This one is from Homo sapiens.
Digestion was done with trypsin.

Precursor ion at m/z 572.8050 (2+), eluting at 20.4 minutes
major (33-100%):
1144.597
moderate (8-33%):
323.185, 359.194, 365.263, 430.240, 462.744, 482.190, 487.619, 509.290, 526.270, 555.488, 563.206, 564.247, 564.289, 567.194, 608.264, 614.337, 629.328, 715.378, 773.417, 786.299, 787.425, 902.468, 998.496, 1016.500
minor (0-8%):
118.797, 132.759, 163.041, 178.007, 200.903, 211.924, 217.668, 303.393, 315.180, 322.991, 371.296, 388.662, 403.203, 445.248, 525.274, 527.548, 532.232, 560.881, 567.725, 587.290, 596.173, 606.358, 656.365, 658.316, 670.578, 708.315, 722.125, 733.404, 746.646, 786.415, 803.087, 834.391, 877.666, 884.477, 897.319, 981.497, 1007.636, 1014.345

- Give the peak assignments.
    1144.597 parent
  564.289 parent-NH3(2+)
  359.194 y3
  902.468 y8
  998.496 b9
  773.417 y7
  1016.500 y9
  715.378 b6
  786.415 b7

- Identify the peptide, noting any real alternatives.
  KNEIMVAPDK, 99%